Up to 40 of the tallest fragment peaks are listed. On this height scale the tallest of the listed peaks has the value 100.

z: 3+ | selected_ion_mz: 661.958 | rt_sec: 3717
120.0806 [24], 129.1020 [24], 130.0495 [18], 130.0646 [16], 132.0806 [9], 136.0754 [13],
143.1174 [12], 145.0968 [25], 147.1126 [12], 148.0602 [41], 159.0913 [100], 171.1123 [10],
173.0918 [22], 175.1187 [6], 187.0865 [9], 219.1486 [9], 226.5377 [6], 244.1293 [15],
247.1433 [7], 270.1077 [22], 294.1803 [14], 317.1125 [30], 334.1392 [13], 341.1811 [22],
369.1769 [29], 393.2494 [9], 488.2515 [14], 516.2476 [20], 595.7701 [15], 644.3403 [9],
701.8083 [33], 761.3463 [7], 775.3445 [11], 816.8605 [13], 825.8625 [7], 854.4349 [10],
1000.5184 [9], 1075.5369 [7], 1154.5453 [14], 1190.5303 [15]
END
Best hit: TAAYGHFGRNDPDFTWE
Confidence in the match: 90%
Other contenders: n/a
Mods: none; Elemental formula: C90H118N24O28; Calculated monoisotopic mass: 1982.8547 Da; Cleavages seen: 7 of 16; Protein: S-adenosylmethionine synthase (metK, H9UAG0); Residues: 366-382; Order not fixed by the main ion series: T1-A2, Y4-D11, P12-D13
Annotation: 148.0602 [y1], 334.1392 [y2], 173.0918 [b2], 244.1293 [b3], 1190.5303 [b11], 595.7701 [b11^2+], 701.8083 [b13^2+], 775.3445 [b14^2+], 825.8625 [b15^2+], 130.0495 [y1-H2O], 816.8605 [b15-H2O^2+], 145.0968 [a2], 120.0806 [immonium F], 136.0754 [immonium Y], 159.0913 [immonium W]

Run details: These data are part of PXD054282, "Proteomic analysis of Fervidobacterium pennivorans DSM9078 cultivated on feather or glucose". Sample: Fervidobacterium pennivorans DSM 9078. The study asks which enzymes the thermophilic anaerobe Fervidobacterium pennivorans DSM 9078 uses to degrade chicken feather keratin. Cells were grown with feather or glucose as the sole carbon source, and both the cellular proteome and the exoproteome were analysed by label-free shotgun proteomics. The sample: strain: DSM 9078; genome: CP003260. Proteolysis: trypsin. Acquisition instrument: Orbitrap Exploris 480.